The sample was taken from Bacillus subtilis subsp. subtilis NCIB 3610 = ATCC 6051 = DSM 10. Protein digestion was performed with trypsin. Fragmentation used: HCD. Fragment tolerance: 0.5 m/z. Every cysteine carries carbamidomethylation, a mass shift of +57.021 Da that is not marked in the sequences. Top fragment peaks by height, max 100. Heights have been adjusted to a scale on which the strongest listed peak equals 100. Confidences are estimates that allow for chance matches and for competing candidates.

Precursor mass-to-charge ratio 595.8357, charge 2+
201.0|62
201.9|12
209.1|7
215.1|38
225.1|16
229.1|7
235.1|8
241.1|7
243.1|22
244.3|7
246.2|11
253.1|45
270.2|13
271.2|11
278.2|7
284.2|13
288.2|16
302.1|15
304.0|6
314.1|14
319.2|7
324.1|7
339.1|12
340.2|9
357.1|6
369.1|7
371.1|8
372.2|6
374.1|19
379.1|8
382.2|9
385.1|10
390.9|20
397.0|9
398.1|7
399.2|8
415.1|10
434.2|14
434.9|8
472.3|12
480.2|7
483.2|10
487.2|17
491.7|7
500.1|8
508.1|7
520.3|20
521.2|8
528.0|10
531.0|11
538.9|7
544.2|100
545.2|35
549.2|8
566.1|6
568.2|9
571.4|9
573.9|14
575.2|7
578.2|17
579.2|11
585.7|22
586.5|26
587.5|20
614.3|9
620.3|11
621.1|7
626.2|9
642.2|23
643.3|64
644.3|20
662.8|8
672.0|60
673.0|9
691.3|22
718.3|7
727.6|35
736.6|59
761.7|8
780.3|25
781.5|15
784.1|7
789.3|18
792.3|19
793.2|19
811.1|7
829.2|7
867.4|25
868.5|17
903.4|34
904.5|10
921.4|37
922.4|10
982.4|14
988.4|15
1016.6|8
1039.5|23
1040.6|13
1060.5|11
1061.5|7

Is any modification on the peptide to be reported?
No modification to report.

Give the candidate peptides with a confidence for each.
IRETAAFNLR
Posterior probability: 0.99
Runners-up: nothing close

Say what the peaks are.
253.1 [b2-NH3], 288.2 [y2], 371.1 [a3], 382.2 [b3-NH3], 399.2 [b3], 472.3 [a4], 483.2 [b4-NH3], 500.1 [b4], 549.2 [y4], 571.4 [b5], 614.3 [a6], 620.3 [y5], 642.2 [b6], 691.3 [y6], 789.3 [b7], 792.3 [y7], 903.4 [b8], 904.5 [b8 13C], 921.4 [y8], 922.4 [y8 13C], 1016.6 [b9]

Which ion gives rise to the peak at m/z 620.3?
mz=620.3; ion=y5; description=the last 5 residues (AFNLR), charge 1+

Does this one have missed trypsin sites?
Yes, 1: after R2.